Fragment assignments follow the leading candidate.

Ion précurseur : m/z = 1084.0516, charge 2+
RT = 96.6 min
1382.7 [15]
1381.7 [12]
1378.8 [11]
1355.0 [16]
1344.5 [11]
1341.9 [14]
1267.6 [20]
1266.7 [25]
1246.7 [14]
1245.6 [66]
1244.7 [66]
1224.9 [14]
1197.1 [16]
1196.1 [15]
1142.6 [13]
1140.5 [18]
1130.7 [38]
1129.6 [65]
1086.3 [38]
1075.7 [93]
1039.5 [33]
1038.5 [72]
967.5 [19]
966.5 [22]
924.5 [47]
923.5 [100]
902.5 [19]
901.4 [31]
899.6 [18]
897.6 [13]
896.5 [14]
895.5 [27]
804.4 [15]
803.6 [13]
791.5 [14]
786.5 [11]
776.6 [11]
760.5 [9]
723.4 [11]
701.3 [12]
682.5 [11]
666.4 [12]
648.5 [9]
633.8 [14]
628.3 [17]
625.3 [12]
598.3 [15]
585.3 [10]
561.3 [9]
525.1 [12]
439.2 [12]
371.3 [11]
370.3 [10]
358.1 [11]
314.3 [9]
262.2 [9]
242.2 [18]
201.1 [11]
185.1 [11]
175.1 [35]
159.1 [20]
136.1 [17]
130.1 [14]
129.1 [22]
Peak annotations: 175.1: y1 +R; 262.2: y2 +S; 561.3: y4 +WL; 648.5: y5 +S; 776.6: y6 +Q; 923.5: y7 +F; 1038.5: y8 +D; 1266.7: y10 +LD; 633.8: y10^2; 1381.7: y11 +D; 899.6: y14^2 +FLR; 242.2: b2 +LQ; 370.3: b3 +Q; 786.5: b6 +FLR; 901.4: b7 +D; 1129.6: b9 +LD; 1244.7: b10 +D; 760.5: b12^2 or y12-H2O^2; 159.1: Imm-W; 902.5: b7 13C; 924.5: y7 13C; 1039.5: y8 13C; 1130.7: b9 13C; 1267.6: y10 13C
Top candidate: LQQFLRDLDDFQSWLSR (confidence 99%)
Bonds covered: 11 of 16
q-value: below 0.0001
Species: Mus musculus

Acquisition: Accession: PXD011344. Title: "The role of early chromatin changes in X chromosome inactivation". Species sampled: Mus musculus. The protein sample was treated with trypsin for digestion. Setup: Orbitrap Fusion, HCD. Expect fragment mass errors of up to 0.5 m/z.